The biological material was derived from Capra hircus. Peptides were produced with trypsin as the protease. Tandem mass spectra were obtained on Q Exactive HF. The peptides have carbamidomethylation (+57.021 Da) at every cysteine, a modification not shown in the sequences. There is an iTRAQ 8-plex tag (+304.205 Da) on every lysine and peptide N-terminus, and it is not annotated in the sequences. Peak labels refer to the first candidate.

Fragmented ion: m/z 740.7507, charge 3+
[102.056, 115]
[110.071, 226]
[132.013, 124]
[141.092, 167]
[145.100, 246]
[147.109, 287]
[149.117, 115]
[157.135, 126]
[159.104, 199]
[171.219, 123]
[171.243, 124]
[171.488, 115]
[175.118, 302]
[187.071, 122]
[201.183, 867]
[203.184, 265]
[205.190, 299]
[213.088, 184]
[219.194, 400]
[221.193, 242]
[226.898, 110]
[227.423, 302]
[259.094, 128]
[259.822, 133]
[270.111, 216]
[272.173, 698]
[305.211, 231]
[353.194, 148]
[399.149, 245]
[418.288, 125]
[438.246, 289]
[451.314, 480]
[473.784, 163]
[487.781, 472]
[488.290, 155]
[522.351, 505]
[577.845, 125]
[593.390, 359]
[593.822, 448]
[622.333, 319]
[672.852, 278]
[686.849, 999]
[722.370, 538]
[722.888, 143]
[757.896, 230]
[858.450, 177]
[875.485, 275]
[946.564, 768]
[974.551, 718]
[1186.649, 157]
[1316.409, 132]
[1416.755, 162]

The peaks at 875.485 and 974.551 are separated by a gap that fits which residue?
The difference is 99.066, which corresponds to valine (V), residue mass 99.068.

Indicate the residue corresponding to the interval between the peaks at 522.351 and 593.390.
The gap equals 71.039 and corresponds to alanine (A), which has a residue mass of 71.037.

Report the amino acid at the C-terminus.
Lysine (K)

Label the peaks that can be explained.
451.314 y1+, 522.351 y2+, 593.390 y3+, 353.194 b3++, 875.485 b5+, 438.246 b5++, 974.551 b6+, 487.781 b6++, 1186.649 b8+, 593.822 b8++, 622.333 b9++, 686.849 b10++, 722.370 b11++, 757.896 b12++, 858.450 b5-NH3+, 946.564 a6+, 187.071 GE internal, 213.088 PD internal, 399.149 PDGE internal, 102.056 imm. E, 305.211 whole tag

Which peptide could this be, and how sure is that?
ERDLGVPDGEAALAAK
Posterior probability: 99%
Alternatives: none

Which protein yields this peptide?
KN motif and ankyrin repeat domain-containing protein 2 (A0A8C2QUN1), residues 273 to 288 (not unique: other genes encoding it, 8).